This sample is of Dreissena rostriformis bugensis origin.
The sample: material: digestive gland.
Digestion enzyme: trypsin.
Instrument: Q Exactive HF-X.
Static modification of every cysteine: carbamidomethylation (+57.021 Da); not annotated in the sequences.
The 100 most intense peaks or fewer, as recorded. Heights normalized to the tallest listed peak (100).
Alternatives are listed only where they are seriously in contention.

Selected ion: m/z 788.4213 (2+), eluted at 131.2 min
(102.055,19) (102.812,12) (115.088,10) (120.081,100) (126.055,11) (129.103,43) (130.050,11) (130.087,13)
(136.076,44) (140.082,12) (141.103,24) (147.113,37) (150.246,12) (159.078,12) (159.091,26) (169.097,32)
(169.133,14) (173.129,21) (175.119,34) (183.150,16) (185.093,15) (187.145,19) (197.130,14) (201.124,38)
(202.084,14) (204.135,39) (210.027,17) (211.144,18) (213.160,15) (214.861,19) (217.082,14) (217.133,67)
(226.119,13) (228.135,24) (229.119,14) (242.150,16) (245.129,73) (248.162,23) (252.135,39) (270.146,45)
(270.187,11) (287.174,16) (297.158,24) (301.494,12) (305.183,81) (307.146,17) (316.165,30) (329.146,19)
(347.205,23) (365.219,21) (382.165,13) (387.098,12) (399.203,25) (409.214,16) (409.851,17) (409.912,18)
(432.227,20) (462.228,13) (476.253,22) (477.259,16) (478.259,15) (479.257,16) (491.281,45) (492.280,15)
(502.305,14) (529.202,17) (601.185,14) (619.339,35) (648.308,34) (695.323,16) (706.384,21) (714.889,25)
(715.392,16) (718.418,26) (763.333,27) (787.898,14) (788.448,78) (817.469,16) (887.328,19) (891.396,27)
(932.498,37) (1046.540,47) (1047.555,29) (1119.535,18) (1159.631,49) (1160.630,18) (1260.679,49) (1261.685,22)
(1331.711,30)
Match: FPATLNDVVQSVTGK (prob. 99%)
PTMs: none
Calculated mass: 1574.8304 Da
Bond coverage: 13 of 14
Protein: Uncharacterized protein (DPMN_170187, A0A9D4IBB6)
Neutral mass: 1574.828 Da
Stretches of unproven order: S11-V12
Fragment annotation:
- 120.081: imm(F)
- 129.103: y1-H2O
- 130.087: y1-NH3
- 141.103: int. PA-CO
- 147.113: y1
- 159.078: int. TG
- 169.097: int. PA
- 173.129: int. VT-CO
- 201.124: int. VT
- 204.135: y2
- 217.133: a2
- 228.135: int. LN
- 245.129: b2
- 252.135: int. PAT-H2O
- 270.146: int. PAT
- 287.174: y3-H2O
- 305.183: y3
- 316.165: b3
- 329.146: int. NDV
- 399.203: b4-H2O
- 491.281: y5
- 492.280: y5 13C
- 619.339: y6
- 706.384: y14-NH3 2+
- 714.889: y14 2+
- 715.392: y14 2+ 13C
- 718.418: y7
- 817.469: y8
- 932.498: y9
- 1046.540: y10
- 1159.631: y11
- 1160.630: y11 13C
- 1260.679: y12
- 1261.685: y12 13C
- 1331.711: y13